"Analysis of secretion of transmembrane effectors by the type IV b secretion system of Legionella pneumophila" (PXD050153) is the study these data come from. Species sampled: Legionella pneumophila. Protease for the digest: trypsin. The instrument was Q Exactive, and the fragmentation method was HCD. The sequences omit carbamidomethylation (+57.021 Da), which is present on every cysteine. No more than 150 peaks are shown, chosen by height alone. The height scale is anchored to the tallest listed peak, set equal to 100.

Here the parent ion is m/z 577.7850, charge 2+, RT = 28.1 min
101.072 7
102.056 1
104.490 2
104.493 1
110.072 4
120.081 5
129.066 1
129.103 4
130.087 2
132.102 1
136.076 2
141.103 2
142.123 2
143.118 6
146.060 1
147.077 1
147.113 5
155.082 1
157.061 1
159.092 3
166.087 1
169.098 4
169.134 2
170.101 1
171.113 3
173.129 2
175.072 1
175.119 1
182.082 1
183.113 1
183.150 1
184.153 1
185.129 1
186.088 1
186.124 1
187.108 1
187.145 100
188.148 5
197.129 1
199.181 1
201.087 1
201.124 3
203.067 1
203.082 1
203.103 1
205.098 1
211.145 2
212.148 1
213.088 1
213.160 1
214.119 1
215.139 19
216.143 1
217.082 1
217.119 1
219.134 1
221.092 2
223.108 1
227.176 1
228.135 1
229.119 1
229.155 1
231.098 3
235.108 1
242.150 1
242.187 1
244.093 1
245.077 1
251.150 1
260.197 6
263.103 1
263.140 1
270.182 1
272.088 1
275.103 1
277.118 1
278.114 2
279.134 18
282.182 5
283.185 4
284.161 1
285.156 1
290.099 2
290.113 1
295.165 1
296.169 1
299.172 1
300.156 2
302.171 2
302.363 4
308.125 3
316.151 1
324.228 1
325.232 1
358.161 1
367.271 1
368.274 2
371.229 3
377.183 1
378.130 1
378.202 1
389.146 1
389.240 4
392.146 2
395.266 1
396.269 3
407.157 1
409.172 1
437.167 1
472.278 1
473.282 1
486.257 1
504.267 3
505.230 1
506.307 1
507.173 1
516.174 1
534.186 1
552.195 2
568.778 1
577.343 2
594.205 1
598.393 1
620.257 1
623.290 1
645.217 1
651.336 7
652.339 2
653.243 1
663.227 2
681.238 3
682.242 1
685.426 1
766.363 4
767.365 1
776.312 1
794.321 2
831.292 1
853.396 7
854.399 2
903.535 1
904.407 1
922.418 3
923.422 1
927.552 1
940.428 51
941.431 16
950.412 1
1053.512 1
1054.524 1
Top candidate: TLSSDFDELK (near certain)
Modifications: none; Theoretical neutral mass: 1153.5503 Da; Precursor mass error: +4.5 ppm; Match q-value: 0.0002; Precursor neutral mass: 1153.555 Da; Specificity: one end was not made by the enzyme
Annotation: immonium E 102.056, immonium F 120.081, y1-H2O 129.103, y1-NH3 130.087, int(SS-CO) 147.077, y1 147.113, int(SS-H2O) 157.061, int(LS-CO) 173.129, int(SS) 175.072, int(LS-H2O) 183.113, a2 187.145, a2 13C 188.148, b2-H2O 197.129, int(LS) 201.124, int(SD) 203.067, b2 215.139, b2 13C 216.143, int(DE-CO) 217.082, int(DF-CO) 235.108, y2-H2O 242.187, int(DE) 245.077, y2 260.197, int(DF) 263.103, int(SSD-H2O) 272.088, b3-H2O 284.161, int(SSD) 290.099, b3 302.171, int(DEL) 358.161, y3-H2O 371.229, int(DFD) 378.130, y3 389.240, int(FDE) 392.146, int(SSDF) 437.167, y4-H2O 486.257, y4 504.267, int(FDEL) 505.230, int(DFDE) 507.173, prec-H2O^2 568.778, y5 651.336, y5 13C 652.339, y6 766.363, y6 13C 767.365, y7 853.396, y7 13C 854.399, y8-H2O 922.418, y8-H2O 13C 923.422, y8 940.428, y8 13C 941.431, y9 1053.512, y9 13C 1054.524